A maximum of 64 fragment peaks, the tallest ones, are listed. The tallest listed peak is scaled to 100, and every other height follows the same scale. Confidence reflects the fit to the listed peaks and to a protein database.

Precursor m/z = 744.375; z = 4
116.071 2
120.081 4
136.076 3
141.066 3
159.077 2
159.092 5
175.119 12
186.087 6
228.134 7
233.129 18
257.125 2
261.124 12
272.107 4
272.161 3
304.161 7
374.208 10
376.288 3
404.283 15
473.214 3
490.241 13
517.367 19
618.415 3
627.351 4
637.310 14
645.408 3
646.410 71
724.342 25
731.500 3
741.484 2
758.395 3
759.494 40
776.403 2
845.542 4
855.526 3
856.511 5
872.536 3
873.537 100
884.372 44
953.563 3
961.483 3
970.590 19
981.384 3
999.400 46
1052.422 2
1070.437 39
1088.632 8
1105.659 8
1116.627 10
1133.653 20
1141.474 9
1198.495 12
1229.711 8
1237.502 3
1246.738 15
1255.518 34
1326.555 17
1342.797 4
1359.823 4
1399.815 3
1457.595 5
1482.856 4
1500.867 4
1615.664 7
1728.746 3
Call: [TMTpro]-VIEINPYLLGTMAGGAADC[Carbamidomethyl]SFWER, 99%
Theoretical neutral mass: 2973.4689 Da | Intensity explained: 95% | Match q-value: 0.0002 | Precursor neutral mass: 2973.471 Da | Order taken from the database: G10-T11
Fragment matches: immonium F (120.081); immonium Y (136.076); internal GT-H2O (141.066); internal GT (159.077); immonium W (159.092); y(1) (175.119); internal AGG (186.087); internal IN (228.134); internal PY-CO (233.129); internal AGGA (257.125); internal PY (261.124); internal LGT (272.161); y(2) (304.161); internal PYL (374.208); a(1) (376.288); b(1) (404.283); y(3)-NH3 (473.214); y(3) (490.241); b(2) (517.367); a(3) (618.415); y(4) (637.310); b(3) (646.410); y(5) (724.342); a(4) (731.500); b(4)-H2O (741.484); b(4) (759.494); a(5) (845.542); b(5)-H2O (855.526); b(5)-NH3 (856.511); b(5) (873.537); y(6) (884.372); b(6)-NH3 (953.563); b(6) (970.590); y(7)-H2O (981.384); y(7) (999.400); y(8)-H2O (1052.422); y(8) (1070.437); a(7) (1105.659); b(7)-NH3 (1116.627); b(7) (1133.653); y(9) (1141.474); y(10) (1198.495); b(8)-NH3 (1229.711); y(11)-H2O (1237.502); b(8) (1246.738); y(11) (1255.518); y(12) (1326.555); b(9)-NH3 (1342.797); b(9) (1359.823); b(10)-NH3 (1399.815); y(13) (1457.595); b(11)-NH3 (1500.867); y(15) (1615.664); y(16) (1728.746)

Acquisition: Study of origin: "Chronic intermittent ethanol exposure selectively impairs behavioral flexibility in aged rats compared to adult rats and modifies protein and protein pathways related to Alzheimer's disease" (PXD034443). Sample species: Rattus norvegicus. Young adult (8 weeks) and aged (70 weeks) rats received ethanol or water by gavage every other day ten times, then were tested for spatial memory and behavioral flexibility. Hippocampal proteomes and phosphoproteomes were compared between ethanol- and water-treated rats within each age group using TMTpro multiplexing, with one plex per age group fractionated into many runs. Cleavage enzyme: trypsin. The instrument used was Q Exactive HF.